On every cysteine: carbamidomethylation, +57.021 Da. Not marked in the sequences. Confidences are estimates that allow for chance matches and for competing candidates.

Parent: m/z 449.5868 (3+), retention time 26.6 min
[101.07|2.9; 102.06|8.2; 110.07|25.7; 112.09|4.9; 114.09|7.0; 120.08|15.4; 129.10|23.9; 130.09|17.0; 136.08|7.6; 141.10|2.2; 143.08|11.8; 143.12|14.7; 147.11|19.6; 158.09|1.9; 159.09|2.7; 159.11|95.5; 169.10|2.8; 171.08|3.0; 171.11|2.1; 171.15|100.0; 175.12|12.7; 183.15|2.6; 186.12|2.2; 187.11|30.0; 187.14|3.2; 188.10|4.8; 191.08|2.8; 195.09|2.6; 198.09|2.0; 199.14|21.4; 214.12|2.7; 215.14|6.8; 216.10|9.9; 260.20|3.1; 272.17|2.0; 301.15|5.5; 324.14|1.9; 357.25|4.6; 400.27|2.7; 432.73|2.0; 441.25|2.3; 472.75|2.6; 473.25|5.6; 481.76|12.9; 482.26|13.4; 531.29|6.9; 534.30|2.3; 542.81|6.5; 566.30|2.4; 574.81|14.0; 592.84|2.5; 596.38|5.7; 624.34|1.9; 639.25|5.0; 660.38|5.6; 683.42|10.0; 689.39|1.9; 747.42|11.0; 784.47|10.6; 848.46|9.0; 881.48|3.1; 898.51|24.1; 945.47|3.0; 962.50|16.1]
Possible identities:
  VVSVNTSM(+15.99)RPLK: secure
Chemical formula: C57H103N17O18S
Calculated mass: 1345.7388 Da
Intensity explained: 76%
Cleavages seen: 10 of 11
Neutral mass: 1345.739 Da
Residues whose order the peaks leave open: M8-R9
Identified fragments: 147.11: y1, 260.20: y2, 357.25: y3, 660.38: y5, 747.42: y6, 848.46: y7, 962.50: y8, 481.76: y8++, 531.29: y9++, 574.81: y10++, 624.34: y11++, 199.14: b2, 129.10: y1-H2O, 130.09: y1-NH3, 596.38: y5-CH4SO, 683.42: y6-CH4SO, 784.47: y7-CH4SO, 898.51: y8-CH4SO, 945.47: y8-NH3, 472.75: y8-H2O++, 473.25: y8-NH3++, 542.81: y10-CH4SO++, 566.30: y10-NH3++, 482.26: b5-NH3, 171.15: a2, 159.11: VS-CO internal, 169.10: VS-H2O internal, 186.12: VN-CO internal, 187.11: VS internal, 188.10: NT-CO internal, 198.09: NT-H2O internal, 214.12: VN internal, 216.10: NT internal, 301.15: SVN internal, 112.09: R-NH3 immonium

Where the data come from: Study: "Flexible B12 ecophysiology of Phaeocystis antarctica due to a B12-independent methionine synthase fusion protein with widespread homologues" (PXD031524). Sample organism: Phaeocystis antarctica. Protease used: trypsin. Acquisition instrument: Q Exactive.